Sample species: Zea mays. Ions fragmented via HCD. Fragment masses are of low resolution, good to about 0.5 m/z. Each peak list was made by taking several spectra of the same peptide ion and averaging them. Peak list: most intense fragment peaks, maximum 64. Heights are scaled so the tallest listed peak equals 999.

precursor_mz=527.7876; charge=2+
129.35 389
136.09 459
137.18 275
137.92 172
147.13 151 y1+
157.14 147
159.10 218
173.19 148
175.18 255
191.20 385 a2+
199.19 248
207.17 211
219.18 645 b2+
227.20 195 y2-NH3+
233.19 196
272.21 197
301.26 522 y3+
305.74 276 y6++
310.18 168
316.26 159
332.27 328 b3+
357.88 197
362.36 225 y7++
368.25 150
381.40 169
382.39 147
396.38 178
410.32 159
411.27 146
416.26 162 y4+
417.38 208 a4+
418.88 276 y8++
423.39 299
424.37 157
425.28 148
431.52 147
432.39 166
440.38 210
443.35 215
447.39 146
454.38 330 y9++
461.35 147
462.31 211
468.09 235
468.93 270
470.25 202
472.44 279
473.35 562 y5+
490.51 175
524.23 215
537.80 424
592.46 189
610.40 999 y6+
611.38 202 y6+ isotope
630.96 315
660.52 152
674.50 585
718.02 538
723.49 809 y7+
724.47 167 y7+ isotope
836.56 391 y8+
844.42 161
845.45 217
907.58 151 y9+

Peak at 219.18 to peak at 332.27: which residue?
It works out to 113.09, which fits leucine or isoleucine (L/I) (residue mass 113.08).

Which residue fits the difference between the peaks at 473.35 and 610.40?
Difference 137.05, in line with histidine (H) (residue mass 137.06).

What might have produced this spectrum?
FAIIHGDGPK
Assignment confidence: 99%